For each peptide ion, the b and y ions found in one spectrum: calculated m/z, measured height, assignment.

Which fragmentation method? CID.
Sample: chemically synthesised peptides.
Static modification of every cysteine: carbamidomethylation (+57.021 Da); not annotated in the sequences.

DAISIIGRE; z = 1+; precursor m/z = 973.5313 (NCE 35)
387.19, 2 [b4]
474.27, 2 [y4]
500.27, 2 [b5]
587.35, 2 [y5]
613.36, 1 [b6]
674.38, 2 [y6]
787.47, 3 [y7]
826.48, 16 [b8]
858.50, 100 [y8]

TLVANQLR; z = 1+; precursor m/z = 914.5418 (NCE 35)
288.20, 6 [y2]
314.21, 53 [b3]
385.24, 6 [b4]
416.26, 36 [y3]
499.29, 42 [b5]
530.30, 21 [y4]
601.34, 42 [y5]
627.35, 100 [b6]
700.41, 40 [y6]
740.43, 46 [b7]
813.49, 60 [y7]

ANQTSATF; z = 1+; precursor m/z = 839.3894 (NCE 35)
267.13, 1 [y2]
314.15, 4 [b3]
338.17, 1 [y3]
415.19, 19 [b4]
502.23, 21 [b5]
526.25, 14 [y5]
573.26, 78 [b6]
654.31, 21 [y6]
674.31, 100 [b7]
768.35, 4 [y7]

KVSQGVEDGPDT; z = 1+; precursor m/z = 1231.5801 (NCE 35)
504.19, 1 [y5]
599.35, 8 [b6]
633.24, 3 [y6]
728.39, 11 [b7]
789.33, 3 [y8]
843.42, 100 [b8]
900.44, 7 [b9]
917.38, 3 [y9]
997.49, 1 [b10]
1004.42, 10 [y10]
1103.49, 3 [y11]
1112.52, 69 [b11]

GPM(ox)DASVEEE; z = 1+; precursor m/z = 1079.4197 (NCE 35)
302.12, 3 [b3]
406.15, 8 [y3]
417.14, 16 [b4]
488.18, 27 [b5]
505.21, 4 [y4]
575.21, 21 [b6]
592.25, 18 [y5]
663.28, 9 [y6]
674.28, 47 [b7]
778.31, 10 [y7]
803.32, 37 [b8]
925.35, 9 [y8]
932.37, 100 [b9]
1022.40, 4 [y9]

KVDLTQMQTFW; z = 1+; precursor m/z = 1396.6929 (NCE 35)
557.33, 3 [b5]
685.39, 6 [b6]
816.43, 15 [b7]
941.42, 1 [y7]
944.49, 22 [b8]
1045.53, 24 [b9]
1054.50, 2 [y8]
1192.60, 100 [b10]

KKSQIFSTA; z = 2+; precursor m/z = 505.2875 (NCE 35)
191.10, 29 [y2]
257.20, 9 [b2]
278.13, 19 [y3]
344.23, 9 [b3]
366.72, 5 [b6^2]
410.24, 10 [b7^2]
425.20, 29 [y4]
441.24, 4 [y8^2]
460.76, 58 [b8^2]
472.29, 23 [b4]
538.29, 8 [y5]
585.37, 76 [b5]
666.35, 7 [y6]
732.44, 100 [b6]
753.38, 7 [y7]
819.47, 56 [b7]
881.47, 25 [y8]
920.52, 3 [b8]

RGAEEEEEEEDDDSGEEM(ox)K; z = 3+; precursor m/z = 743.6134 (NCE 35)
285.17, 1 [b3]
294.15, 11 [y2]
348.65, 1 [y6^2]
401.17, 2 [b7^2]
406.16, 5 [y7^2]
414.21, 5 [b4]
423.19, 25 [y3]
463.67, 2 [y8^2]
465.69, 8 [b8^2]
521.19, 12 [y9^2]
530.21, 25 [b9^2]
543.25, 8 [b5]
552.23, 15 [y4]
585.71, 18 [y10^2]
594.74, 40 [b10^2]
609.25, 47 [y5]
650.23, 10 [y11^2]
652.25, 37 [b11^2]
672.29, 17 [b6]
696.29, 40 [y6]
709.76, 46 [b12^2]
714.75, 8 [y12^2]
767.28, 46 [b13^2]
779.27, 2 [y13^2]
801.34, 36 [b7]
811.31, 100 [y7]
839.30, 17 [b15^2]
903.82, 81 [b16^2]
908.32, 7 [y15^2]
926.34, 25 [y8]
930.38, 34 [b8]
968.35, 42 [b17^2]
1041.37, 57 [y9]
1059.42, 27 [b9]
1170.41, 13 [y10]
1188.47, 11 [b10]
1299.45, 3 [y11]
1303.49, 3 [b11]
1418.52, 1 [b12]

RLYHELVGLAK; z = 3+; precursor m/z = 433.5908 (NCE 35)
135.60, 5 [b2^2]
147.11, 17 [y1]
217.13, 2 [b3^2]
218.15, 9 [y2]
244.17, 43 [y5^2]
270.19, 8 [b2]
285.66, 34 [b4^2]
300.71, 2 [y6^2]
331.23, 4 [y3]
350.18, 100 [b5^2]
365.23, 3 [y7^2]
388.26, 35 [y4]
406.72, 53 [b6^2]
456.26, 19 [b7^2]
484.77, 46 [b8^2]
487.32, 39 [y5]
515.29, 4 [y9^2]
541.31, 31 [b9^2]
570.31, 34 [b4]
571.83, 3 [y10^2]
576.83, 19 [b10^2]
600.41, 43 [y6]
699.36, 9 [b5]
729.45, 25 [y7]
812.44, 3 [b6]
968.53, 2 [b8]

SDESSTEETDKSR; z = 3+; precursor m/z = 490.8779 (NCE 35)
175.12, 5 [y1]
203.07, 15 [b2]
332.11, 6 [b3]
390.25, 2 [y3]
419.14, 4 [b4]
432.71, 5 [y7^2]
483.23, 5 [y8^2]
526.75, 29 [y9^2]
570.26, 36 [y10^2]
605.24, 1 [b11^2]
607.22, 2 [b6]
634.78, 100 [y11^2]
648.76, 5 [b12^2]
692.30, 10 [y12^2]
735.36, 2 [y6]

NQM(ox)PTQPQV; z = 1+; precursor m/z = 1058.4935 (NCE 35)
343.20, 7 [y3]
390.14, 13 [b3]
471.26, 2 [y4]
588.24, 3 [b5]
669.36, 55 [y6]
716.30, 100 [b6]
813.36, 2 [b7]
816.39, 18 [y7]
941.41, 13 [b8]
944.45, 3 [y8]

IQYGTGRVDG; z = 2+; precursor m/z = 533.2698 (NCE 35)
191.07, 6 [y2]
242.15, 21 [b2]
290.13, 4 [y3]
388.71, 3 [b7^2]
405.21, 16 [b3]
412.70, 12 [y8^2]
438.24, 12 [b8^2]
446.24, 6 [y4]
462.23, 9 [b4]
476.73, 9 [y9^2]
495.75, 100 [b9^2]
503.26, 16 [y5]
563.28, 5 [b5]
604.30, 14 [y6]
620.30, 2 [b6]
661.33, 46 [y7]
776.40, 8 [b7]
824.39, 43 [y8]
875.47, 24 [b8]

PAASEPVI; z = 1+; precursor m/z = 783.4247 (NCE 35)
240.13, 8 [b3]
327.17, 4 [b4]
328.22, 23 [y3]
456.21, 100 [b5]
457.27, 6 [y4]
544.30, 4 [y5]
553.26, 8 [b6]
615.33, 4 [y6]
652.33, 45 [b7]

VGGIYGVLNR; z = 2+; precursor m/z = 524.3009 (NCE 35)
157.10, 2 [b2]
175.12, 1 [y1]
214.12, 10 [b3]
289.16, 9 [y2]
327.20, 18 [b4]
361.20, 4 [y6^2]
402.25, 27 [y3]
417.75, 3 [y7^2]
446.26, 5 [y8^2]
474.77, 9 [y9^2]
490.27, 22 [b5]
501.31, 13 [y4]
547.29, 5 [b6]
558.34, 54 [y5]
646.36, 15 [b7]
721.40, 100 [y6]
759.44, 8 [b8]
834.48, 5 [y7]
873.48, 2 [b9]
891.50, 8 [y8]
948.53, 6 [y9]